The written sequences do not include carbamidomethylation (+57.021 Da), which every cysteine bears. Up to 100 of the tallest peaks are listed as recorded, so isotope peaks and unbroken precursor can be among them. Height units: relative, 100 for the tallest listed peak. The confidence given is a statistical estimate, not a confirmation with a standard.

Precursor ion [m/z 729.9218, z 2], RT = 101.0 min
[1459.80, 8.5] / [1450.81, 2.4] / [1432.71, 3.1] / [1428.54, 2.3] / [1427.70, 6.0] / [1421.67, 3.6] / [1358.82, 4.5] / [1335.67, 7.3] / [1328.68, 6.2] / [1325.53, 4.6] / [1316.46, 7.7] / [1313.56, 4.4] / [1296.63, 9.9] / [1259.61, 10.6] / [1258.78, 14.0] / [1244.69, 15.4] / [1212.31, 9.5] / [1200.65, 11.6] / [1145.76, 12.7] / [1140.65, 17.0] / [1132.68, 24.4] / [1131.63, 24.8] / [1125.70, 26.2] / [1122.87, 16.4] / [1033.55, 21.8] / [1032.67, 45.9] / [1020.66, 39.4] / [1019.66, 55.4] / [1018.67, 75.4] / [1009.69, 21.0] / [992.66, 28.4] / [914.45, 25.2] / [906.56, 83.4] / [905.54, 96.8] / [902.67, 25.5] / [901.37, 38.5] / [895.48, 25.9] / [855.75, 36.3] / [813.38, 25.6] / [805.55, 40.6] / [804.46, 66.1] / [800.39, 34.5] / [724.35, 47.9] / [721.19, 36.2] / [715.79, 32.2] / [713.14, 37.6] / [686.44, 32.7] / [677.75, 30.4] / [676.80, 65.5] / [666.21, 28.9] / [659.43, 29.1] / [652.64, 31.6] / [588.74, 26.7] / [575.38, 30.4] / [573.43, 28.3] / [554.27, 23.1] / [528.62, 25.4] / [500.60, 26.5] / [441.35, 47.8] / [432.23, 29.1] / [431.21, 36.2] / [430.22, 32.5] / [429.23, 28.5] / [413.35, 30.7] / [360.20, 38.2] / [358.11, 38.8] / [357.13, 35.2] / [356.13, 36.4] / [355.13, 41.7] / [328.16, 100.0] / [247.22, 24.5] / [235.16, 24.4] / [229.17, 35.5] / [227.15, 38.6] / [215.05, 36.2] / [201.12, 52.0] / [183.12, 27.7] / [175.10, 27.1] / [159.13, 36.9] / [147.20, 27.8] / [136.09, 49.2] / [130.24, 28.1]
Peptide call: VDLLITPNFIWK
Chance of being right: 0.99
Modifications: none
Chemical formula: C72H111N15O17
Mass error: +0.6 ppm
Explained intensity: 31%
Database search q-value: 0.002
Labelled peaks: y1-NH3 = 130.24, y1 = 147.20, W immonium = 159.13, b2 = 215.05, b3 = 328.16, y3-NH3 = 429.23, b4 = 441.35, b5 = 554.27, y4-H2O = 575.38, prec-H2O 2+ = 721.19, y6 = 804.46, y6 isotope = 805.55, y7 = 905.54, y8 = 1018.67, y8 isotope = 1019.66, y9 = 1131.63, y10 = 1244.69

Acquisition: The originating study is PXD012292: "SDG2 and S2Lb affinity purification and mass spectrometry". organism=Arabidopsis thaliana. Affinity purification-mass spectrometry was used to identify proteins interacting with the Arabidopsis histone H3K4 methyltransferase SDG2 and the COMPASS-like subunit S2Lb. Immunoprecipitates from myc-SDG2 and S2Lb-GFP expressing seedlings were compared with wild-type seedling controls across biological replicates. Experimental condition: material: seedlings; time: 10 days old. Proteins were proteolysed with trypsin. Recorded on Orbitrap Fusion. Fragments were measured at unit resolution, so match them within 0.5 m/z.